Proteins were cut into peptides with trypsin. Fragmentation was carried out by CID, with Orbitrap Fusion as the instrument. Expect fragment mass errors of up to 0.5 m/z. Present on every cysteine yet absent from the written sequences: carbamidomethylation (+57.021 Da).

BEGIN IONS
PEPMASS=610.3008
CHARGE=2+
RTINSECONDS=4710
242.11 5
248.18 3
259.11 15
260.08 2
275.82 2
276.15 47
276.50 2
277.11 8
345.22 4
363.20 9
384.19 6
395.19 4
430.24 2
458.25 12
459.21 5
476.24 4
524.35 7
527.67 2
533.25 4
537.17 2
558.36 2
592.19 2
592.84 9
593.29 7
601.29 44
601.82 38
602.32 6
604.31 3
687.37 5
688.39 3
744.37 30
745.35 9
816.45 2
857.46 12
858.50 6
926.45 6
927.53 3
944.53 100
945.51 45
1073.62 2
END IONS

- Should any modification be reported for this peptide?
  No modifications to list.

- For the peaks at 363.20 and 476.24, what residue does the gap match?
  Observed difference: 113.04. Matching residue: leucine or isoleucine (L/I). Residue mass: 113.08.

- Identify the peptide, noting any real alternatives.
  FQSLGYEFTK (secure)

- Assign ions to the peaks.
  b2-NH3: 259.11
b2: 276.15
b3-H2O: 345.22
b3: 363.20
y3: 395.19
b4-H2O: 458.25
b4: 476.24
y4: 524.35
b5: 533.25
precursor-H2O++: 601.29
y5: 687.37
y6: 744.37
y6 isotope: 745.35
y7: 857.46
y7 isotope: 858.50
y8-H2O: 926.45
y8: 944.53
y8 isotope: 945.51
b9: 1073.62

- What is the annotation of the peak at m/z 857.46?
  What appears at m/z 857.46 is y7, namely the last 7 residues (LGYEFTK), charge 1+.

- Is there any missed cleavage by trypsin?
  Missed sites: 0.

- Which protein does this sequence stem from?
  lactoylglutathione lyase (AB1Y20_004699, A0AB34IZJ3), residues 185 to 194.

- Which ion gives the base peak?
  m/z 944.53 represents y8, namely the last 8 residues (SLGYEFTK), charge 1+.